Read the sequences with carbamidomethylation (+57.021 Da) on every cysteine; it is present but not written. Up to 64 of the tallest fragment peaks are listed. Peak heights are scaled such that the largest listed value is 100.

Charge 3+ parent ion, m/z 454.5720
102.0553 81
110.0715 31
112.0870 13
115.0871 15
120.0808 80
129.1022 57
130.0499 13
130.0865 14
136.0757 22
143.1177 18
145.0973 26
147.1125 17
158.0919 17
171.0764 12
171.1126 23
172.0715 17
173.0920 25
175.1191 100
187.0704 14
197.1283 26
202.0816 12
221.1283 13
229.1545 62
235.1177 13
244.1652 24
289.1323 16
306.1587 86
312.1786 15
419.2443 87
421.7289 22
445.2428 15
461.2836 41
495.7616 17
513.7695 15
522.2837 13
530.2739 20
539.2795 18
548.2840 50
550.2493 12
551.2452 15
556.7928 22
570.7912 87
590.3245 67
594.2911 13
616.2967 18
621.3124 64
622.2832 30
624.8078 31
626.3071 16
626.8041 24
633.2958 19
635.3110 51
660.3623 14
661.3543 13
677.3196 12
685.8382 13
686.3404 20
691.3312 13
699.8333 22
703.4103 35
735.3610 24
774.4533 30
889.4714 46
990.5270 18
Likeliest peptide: LGNSTDALESAKR
Posterior probability: 0.99
Elemental formula: C55H96N18O22
Matched intensity: 33%
Bond coverage: 10 of 12
Order not shown by the fragments: S10-K12
Fragment annotation:
102.0553 81 imm(E)
110.0715 31 ?
112.0870 13 imm(R-NH3)
115.0871 15 ?
120.0808 80 ?
129.1022 57 ?
130.0499 13 ?
130.0865 14 ?
136.0757 22 ?
143.1177 18 a2
145.0973 26 ?
147.1125 17 ?
158.0919 17 y1-NH3
171.0764 12 ?
171.1126 23 b2
172.0715 17 ?
173.0920 25 ?
175.1191 100 y1
187.0704 14 ?
197.1283 26 ?
202.0816 12 ?
221.1283 13 ?
229.1545 62 ?
235.1177 13 ?
244.1652 24 ?
289.1323 16 ?
306.1587 86 ?
312.1786 15 ?
419.2443 87 ?
421.7289 22 ?
445.2428 15 y8^2
461.2836 41 y4
495.7616 17 y9^2
513.7695 15 ?
522.2837 13 ?
530.2739 20 y10-H2O^2
539.2795 18 y10^2
548.2840 50 ?
550.2493 12 ?
551.2452 15 ?
556.7928 22 ?
570.7912 87 ?
590.3245 67 y5
594.2911 13 b12^2
616.2967 18 y12-NH3^2
621.3124 64 ?
622.2832 30 ?
624.8078 31 y12^2
626.3071 16 ?
626.8041 24 ?
633.2958 19 ?
635.3110 51 ?
660.3623 14 ?
661.3543 13 ?
677.3196 12 ?
685.8382 13 ?
686.3404 20 ?
691.3312 13 ?
699.8333 22 ?
703.4103 35 y6
735.3610 24 ?
774.4533 30 y7
889.4714 46 y8
990.5270 18 y9

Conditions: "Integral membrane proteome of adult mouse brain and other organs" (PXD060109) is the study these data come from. Sample organism: Mus musculus. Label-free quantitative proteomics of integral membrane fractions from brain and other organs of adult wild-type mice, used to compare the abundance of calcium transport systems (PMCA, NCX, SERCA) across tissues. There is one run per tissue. Cleaved with trypsin.